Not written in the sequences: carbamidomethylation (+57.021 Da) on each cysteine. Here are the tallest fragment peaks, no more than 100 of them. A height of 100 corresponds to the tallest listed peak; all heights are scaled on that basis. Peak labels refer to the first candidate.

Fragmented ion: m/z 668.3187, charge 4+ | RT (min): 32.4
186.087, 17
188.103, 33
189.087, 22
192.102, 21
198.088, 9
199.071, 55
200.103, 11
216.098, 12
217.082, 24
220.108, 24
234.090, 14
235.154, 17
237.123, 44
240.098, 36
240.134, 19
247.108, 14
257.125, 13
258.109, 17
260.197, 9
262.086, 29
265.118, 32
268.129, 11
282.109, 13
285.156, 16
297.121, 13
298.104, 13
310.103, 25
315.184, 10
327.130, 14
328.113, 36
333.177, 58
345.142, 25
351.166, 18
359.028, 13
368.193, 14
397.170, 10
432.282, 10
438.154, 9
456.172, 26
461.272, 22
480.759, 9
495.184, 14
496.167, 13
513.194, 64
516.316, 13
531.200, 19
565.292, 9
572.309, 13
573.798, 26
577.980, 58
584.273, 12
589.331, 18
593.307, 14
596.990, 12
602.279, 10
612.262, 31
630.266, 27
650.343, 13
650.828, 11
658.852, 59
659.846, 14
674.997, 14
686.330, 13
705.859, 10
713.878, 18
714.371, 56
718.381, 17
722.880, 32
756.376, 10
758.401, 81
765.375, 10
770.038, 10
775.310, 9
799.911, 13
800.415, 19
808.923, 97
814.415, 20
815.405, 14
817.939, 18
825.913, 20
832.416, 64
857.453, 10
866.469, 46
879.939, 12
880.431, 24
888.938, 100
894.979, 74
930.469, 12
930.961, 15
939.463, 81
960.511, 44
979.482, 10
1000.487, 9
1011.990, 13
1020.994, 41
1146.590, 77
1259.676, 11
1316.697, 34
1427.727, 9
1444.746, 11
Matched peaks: y15(2+) at 888.938; y14(2+) at 808.923; y16(2+) at 939.463; y13(2+) at 758.401; y9 at 1146.590; y7 at 832.416; b5-H2O at 513.194; y11(2+) at 658.852; y3 at 333.177; y12-NH3(2+) at 714.371; b2-H2O at 199.071; y8 at 960.511; internal-YT-CO at 237.123; y17(2+) at 1020.994; b3-H2O at 328.113; internal-EQ-H2O at 240.098; y11 at 1316.697; y12(2+) at 722.880; internal-YT at 265.118; b6-H2O at 612.262; internal-TC at 262.086; y9(2+) at 573.798; b4-H2O at 456.172; internal-SEQ at 345.142; y15-NH3(2+) at 880.431; b2 at 217.082; y4 at 461.272; a2 at 189.087; b5 at 531.200; y14-NH3(2+) at 800.415; y12-H2O(2+) at 713.878; y5 at 589.331; internal-EQ at 258.109; internal-QG at 186.087; internal-QGV at 285.156; internal-TC-CO at 234.090; internal-SEQ-H2O at 327.130; internal-YT-H2O at 247.108; y11-NH3(2+) at 650.343; internal-AQG at 257.125; y17-H2O(2+) at 1011.990; y5-NH3 at 572.309; y14-H2O(2+) at 799.911; y15-H2O(2+) at 879.939; internal-AQ at 200.103; y10 at 1259.676; y12 at 1444.746; internal-WK at 315.184; y8(2+) at 480.759; y12-NH3 at 1427.727
Possible sequences:
#1 ESEQGVYTCTAQGIWKNEQKGEK, confident
Molecular formula: C113H176N32O41S
Precursor mass error: +2.5 ppm
Intensity explained: 66%
Bond coverage: 16 of 22
Organism: Homo sapiens
Measured neutral mass: 2669.246 Da

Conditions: Organism: Homo sapiens. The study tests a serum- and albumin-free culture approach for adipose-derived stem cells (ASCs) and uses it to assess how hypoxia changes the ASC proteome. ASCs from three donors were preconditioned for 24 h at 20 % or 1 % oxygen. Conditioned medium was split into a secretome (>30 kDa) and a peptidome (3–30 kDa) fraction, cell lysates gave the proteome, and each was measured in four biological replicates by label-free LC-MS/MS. Sample conditions: strain: primary adipose-derived stem cells; medium: StemPro E8 serum- and albumin-free medium; time: 24 h preconditioning; method: nanoUPLC C18 reversed phase, Q Exactive Plus, positive mode, label-free. Protease for the digest: trypsin. These are HCD spectra.